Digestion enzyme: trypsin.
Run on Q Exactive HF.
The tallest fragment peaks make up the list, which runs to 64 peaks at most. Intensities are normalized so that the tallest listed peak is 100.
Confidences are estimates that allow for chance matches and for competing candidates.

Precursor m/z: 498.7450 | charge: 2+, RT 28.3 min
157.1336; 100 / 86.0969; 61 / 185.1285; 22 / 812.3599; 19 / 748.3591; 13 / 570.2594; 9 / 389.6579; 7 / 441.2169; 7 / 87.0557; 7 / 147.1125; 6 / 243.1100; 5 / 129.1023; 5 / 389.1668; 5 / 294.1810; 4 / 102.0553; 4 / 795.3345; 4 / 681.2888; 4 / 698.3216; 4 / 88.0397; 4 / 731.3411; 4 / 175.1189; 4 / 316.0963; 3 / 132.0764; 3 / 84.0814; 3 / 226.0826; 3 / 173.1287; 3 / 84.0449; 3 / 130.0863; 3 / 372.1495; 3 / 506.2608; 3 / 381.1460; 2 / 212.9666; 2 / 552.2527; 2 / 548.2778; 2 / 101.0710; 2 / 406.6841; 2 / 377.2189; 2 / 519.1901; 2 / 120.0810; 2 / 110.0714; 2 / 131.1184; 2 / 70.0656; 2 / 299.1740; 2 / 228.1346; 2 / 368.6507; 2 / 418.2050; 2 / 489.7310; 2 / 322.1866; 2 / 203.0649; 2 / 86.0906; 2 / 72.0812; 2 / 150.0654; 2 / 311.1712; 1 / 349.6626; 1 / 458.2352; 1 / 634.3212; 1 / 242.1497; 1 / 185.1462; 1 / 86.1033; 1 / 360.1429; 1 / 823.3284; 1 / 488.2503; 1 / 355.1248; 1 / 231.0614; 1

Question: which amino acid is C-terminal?
Lysine, i.e. K.

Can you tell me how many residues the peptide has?
The peptide has 8 residues.

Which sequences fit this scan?
AINQEM(+15.99)FK
Match confidence: confident, 99%
Next best: -

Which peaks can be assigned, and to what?
84.0449: imm E-H2O, 84.0814: imm K-NH3, 86.0969: imm L/I, 87.0557: imm N, 101.0710: imm Q, 102.0553: imm E, 120.0810: imm F, 129.1023: y1-H2O, 130.0863: y1-NH3, 147.1125: y1, 157.1336: a2, 185.1285: b2, 228.1346: IN internal, 243.1100: NQ internal, 294.1810: y2, 299.1740: b3, 349.6626: y5++, 372.1495: NQE internal, 377.2189: y3-CH4SO, 406.6841: y6++, 441.2169: y3, 506.2608: y4-CH4SO, 519.1901: NQEM(+15.99) internal, 552.2527: y4-H2O, 570.2594: y4, 634.3212: y5-CH4SO, 681.2888: y5-NH3, 698.3216: y5, 748.3591: y6-CH4SO, 795.3345: y6-NH3, 812.3599: y6